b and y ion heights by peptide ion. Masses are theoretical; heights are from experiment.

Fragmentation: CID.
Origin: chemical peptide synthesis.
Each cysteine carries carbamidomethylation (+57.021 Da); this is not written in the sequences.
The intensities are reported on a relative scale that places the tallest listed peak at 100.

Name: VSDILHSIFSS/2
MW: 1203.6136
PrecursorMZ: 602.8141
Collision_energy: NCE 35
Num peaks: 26
187.108 2 b2
193.082 17 y2
302.135 7 b3
333.184 1 b6++
339.166 1 y6++
340.150 22 y3
415.219 7 b4
433.243 3 b8++
452.250 1 y8++
453.234 5 y4
506.777 24 b9++
509.764 2 y9++
528.303 14 b5
540.266 9 y5
550.293 80 b10++
553.280 3 y10++
665.362 19 b6
677.325 16 y6
752.394 5 b7
790.409 15 y7
865.478 74 b8
903.493 8 y8
1012.546 100 b9
1018.520 12 y9
1099.578 6 b10
1105.552 4 y10

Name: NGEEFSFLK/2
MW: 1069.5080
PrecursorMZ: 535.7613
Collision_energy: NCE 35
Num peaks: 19
147.113 1 y1
172.072 11 b2
247.652 1 y4++
260.197 11 y2
301.114 36 b3
321.186 1 y5++
385.708 3 y6++
407.265 17 y3
430.157 18 b4
450.229 2 y7++
494.297 44 y4
577.225 7 b5
641.366 64 y5
664.257 3 b6
770.408 100 y6
811.326 3 b7
899.451 25 y7
924.410 11 b8
956.472 11 y8

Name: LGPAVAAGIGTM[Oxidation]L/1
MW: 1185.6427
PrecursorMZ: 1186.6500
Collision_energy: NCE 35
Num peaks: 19
339.203 1 b4
380.185 2 y3
437.206 4 y4
438.271 5 b5
509.308 5 b6
550.291 6 y5
580.345 25 b7
607.312 23 y6
637.367 27 b8
678.349 34 y7
749.386 33 y8
750.451 100 b9
807.472 14 b10
848.455 9 y9
908.520 19 b11
919.492 1 y10
1016.544 41 y11
1055.555 50 b12
1073.566 6 y12

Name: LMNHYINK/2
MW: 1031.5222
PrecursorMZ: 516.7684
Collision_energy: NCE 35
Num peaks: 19
147.113 2 y1
245.132 20 b2
261.156 26 y2
269.155 1 y4++
330.152 2 b5++
337.685 6 y5++
359.175 7 b3
374.240 19 y3
394.706 75 y6++
443.716 6 b7++
460.226 55 y7++
496.234 13 b4
537.303 38 y4
659.297 29 b5
674.362 35 y5
772.381 60 b6
788.405 100 y6
886.424 41 b7
919.445 7 y7

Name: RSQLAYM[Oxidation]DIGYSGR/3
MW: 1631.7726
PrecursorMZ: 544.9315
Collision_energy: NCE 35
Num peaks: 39
175.119 1 y1
232.140 3 y2
241.622 1 y4++
243.145 1 b4++
244.140 1 b2
270.132 1 y5++
278.664 1 b5++
319.172 11 y3
326.674 3 y6++
360.195 4 b6++
372.199 2 b3
384.188 2 y7++
433.713 18 b7++
457.705 8 y8++
482.236 22 y4
485.283 6 b4
491.227 23 b8++
539.237 100 y9++
539.257 100 y5
547.769 1 b9++
556.320 12 b5
574.756 3 y10++
576.279 21 b10++
631.298 1 y11++
652.341 5 y6
657.811 16 b11++
695.327 4 y12++
701.327 6 b12++
719.383 8 b6
729.838 1 b13++
738.843 1 y13++
767.368 16 y7
866.419 3 b7
914.404 3 y8
981.446 12 b8
1077.467 1 y9
1094.530 1 b9
1148.504 1 y10
1151.551 1 b10

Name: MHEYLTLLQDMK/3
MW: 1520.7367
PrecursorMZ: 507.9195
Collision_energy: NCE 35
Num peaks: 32
147.113 4 y1
197.094 3 y3++
261.123 11 y4++
269.107 4 b2
278.153 28 y2
281.110 14 b4++
317.665 25 y5++
337.652 5 b5++
374.207 47 y6++
388.176 31 b6++
393.180 19 y3
398.149 5 b3
424.731 25 y7++
444.718 53 b7++
481.273 4 y8++
501.260 13 b8++
521.239 79 y4
561.213 7 b4
565.289 17 b9++
622.803 14 b10++
627.326 5 y10++
634.323 100 y5
674.297 22 b5
688.323 20 b11++
695.855 2 y11++
747.407 25 y6
775.344 25 b6
848.455 7 y7
888.428 29 b7
961.539 1 y8
1001.512 2 b8
1244.598 1 b10

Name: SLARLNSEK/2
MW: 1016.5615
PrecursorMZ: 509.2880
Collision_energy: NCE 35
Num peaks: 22
147.113 7 y1
201.123 8 b2
239.119 1 y4++
272.160 2 b3
276.155 5 y2
328.198 2 b6++
363.187 16 y3
371.714 1 b7++
373.711 1 y6++
409.230 8 y7++
428.262 11 b4
436.235 1 b8++
465.772 6 y8++
477.230 18 y4
541.346 8 b5
590.314 7 y5
655.389 28 b6
742.421 24 b7
746.416 5 y6
817.453 22 y7
871.463 100 b8
930.537 1 y8

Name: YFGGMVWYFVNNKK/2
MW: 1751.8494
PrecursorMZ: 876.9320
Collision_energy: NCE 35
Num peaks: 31
275.208 1 y2
311.139 3 b2
368.160 2 b3
389.251 5 y3
425.182 4 b4
503.294 18 y4
549.790 2 y8++
556.222 12 b5
599.324 6 y9++
602.362 14 y5
655.291 18 b6
664.845 7 y10++
693.355 9 y11++
721.866 69 y12++
749.430 41 y6
795.400 24 y13++
803.879 4 b13++
841.370 23 b7
912.494 59 y7
1004.433 14 b8
1098.573 100 y8
1151.502 10 b9
1197.641 41 y9
1250.570 10 b10
1328.682 5 y10
1364.613 2 b11
1385.703 3 y11
1442.725 16 y12
1478.656 3 b12
1589.793 1 y13
1606.751 3 b13